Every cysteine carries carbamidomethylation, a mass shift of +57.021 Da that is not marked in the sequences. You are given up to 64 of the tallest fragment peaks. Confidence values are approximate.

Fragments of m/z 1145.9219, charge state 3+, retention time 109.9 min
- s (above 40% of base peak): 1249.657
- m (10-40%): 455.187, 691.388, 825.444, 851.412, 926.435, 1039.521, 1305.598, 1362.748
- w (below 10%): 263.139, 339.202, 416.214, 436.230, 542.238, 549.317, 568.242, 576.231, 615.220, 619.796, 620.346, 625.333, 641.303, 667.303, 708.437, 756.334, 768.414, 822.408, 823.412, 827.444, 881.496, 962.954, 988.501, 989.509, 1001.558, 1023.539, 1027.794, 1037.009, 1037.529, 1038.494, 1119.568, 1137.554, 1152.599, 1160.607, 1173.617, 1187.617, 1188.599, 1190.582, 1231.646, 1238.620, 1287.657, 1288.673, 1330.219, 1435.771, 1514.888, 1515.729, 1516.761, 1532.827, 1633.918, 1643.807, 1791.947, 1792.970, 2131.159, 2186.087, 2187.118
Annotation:
542.238 → y4
641.303 → y5
756.334 → y6
926.435 → y8
1039.521 → y9
1152.599 → y10
1249.657 → y11
625.333 → y11++
1362.748 → y12
1532.827 → y14
1633.918 → y15
1791.947 → y17
436.230 → b4
549.317 → b5
620.346 → b6
691.388 → b7
851.412 → b8
1190.582 → b11
1305.598 → b12
1515.729 → b14
1643.807 → b15
822.408 → b15++
1037.009 → b20++
2186.087 → b21
1231.646 → y11-H2O
339.202 → int(PLQ)
455.187 → int(PNQD)
What it could be:
  GHLQIAACPNQDPLQGTTGLIPLLGIDVWEHA isolated at M+1 (confidence 90%)
Modified residues: only the fixed ones; Molecular formula: C153H240N42O46S; Monoisotopic mass: 3433.7453 Da; Matched intensity: 66%; Precursor neutral mass: 3434.744 Da (M+1 peak)

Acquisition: The sample comes from Homo sapiens. Experimental condition: material: lung tissue; clinical group: lung adenocarcinoma tumor; method: nanoLC-MS/MS, Q Exactive Plus, data-dependent, label-free. Fragmented using HCD.